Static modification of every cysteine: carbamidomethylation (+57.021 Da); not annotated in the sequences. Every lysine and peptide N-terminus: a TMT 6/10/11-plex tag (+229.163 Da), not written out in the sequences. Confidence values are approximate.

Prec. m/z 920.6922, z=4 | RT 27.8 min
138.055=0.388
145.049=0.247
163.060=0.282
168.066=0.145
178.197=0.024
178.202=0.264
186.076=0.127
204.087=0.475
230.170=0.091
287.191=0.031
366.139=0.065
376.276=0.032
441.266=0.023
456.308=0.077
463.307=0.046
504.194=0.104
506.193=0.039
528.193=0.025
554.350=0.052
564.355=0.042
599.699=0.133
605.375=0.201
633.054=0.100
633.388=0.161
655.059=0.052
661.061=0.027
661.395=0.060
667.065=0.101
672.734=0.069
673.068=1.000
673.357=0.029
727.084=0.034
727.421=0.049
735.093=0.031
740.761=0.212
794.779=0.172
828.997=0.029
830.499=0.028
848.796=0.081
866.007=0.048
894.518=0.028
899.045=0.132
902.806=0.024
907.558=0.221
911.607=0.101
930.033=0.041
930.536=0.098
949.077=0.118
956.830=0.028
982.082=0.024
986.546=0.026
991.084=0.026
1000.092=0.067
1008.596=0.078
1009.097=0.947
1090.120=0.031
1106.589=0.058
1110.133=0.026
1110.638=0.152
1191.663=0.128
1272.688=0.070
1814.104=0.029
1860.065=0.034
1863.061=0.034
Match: GPGIKPN[Glycan:HexNAc2Hex9]QTSK with an M+1 precursor (90%)
Modified residues: an N-glycan of composition HexNAc2Hex9 on N7
Formula: C142[13C]12H259N20[15N]3O77
Calculated mass: 3677.7372 Da
Share of listed intensity explained: 64%
From protein: N-acetylglucosamine-6-sulfatase (Gns, Q8BFR4)
Position in protein: 348-358
Taxon: Mus musculus
Annotation:
138.055=0.388 HexNAc fragment
145.049=0.247 ?
163.060=0.282 ?
168.066=0.145 HexNAc-2H2O
178.197=0.024 ?
178.202=0.264 ?
186.076=0.127 HexNAc-H2O
204.087=0.475 HexNAc
230.170=0.091 tag ion
287.191=0.031 b1
366.139=0.065 HexHexNAc
376.276=0.032 y1
441.266=0.023 b3
456.308=0.077 b5^2
463.307=0.046 y2
504.194=0.104 ?
506.193=0.039 ?
528.193=0.025 Hex2HexNAc
554.350=0.052 b4
564.355=0.042 y3
599.699=0.133 ?
605.375=0.201 Y0^3
633.054=0.100 ?
633.388=0.161 ?
655.059=0.052 ?
661.061=0.027 ?
661.395=0.060 ?
667.065=0.101 ?
672.734=0.069 ?
673.068=1.000 Y1^3
673.357=0.029 ?
727.084=0.034 ?
727.421=0.049 ?
735.093=0.031 ?
740.761=0.212 Y2^3
794.779=0.172 Y3^3
828.997=0.029 ?
830.499=0.028 ?
848.796=0.081 Y4^3
866.007=0.048 ?
894.518=0.028 ?
899.045=0.132 ?
902.806=0.024 Y5^3
907.558=0.221 Y0^2
911.607=0.101 b5
930.033=0.041 ?
930.536=0.098 ?
949.077=0.118 ?
956.830=0.028 ?
982.082=0.024 ?
986.546=0.026 ?
991.084=0.026 ?
1000.092=0.067 ?
1008.596=0.078 ?
1009.097=0.947 Y1^2
1090.120=0.031 ?
1106.589=0.058 ?
1110.133=0.026 ?
1110.638=0.152 Y2^2
1191.663=0.128 Y3^2
1272.688=0.070 Y4^2
1814.104=0.029 Y0
1860.065=0.034 ?
1863.061=0.034 ?

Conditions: Taxonomy: Mus musculus. Study of how liver-specific loss of the biotin ligase Hlcs, which removes all biotin-dependent carboxylation, changes the liver proteome. Livers of 24 h fasted Hlcs floxed mice injected with eGFP (control) or iCre virus were pooled in one TMT 10-plex set and fractionated into 24 fractions. The sample: run type: fraction series; material: liver; genotype: Hlcs floxed; time: 24 h fasted; tmt mix: eGFP-injected control and iCre-injected Hlcs liver knockout; fraction: 8. The digest was prepared with trypsin. Which instrument and fragmentation? Orbitrap Fusion Lumos and HCD.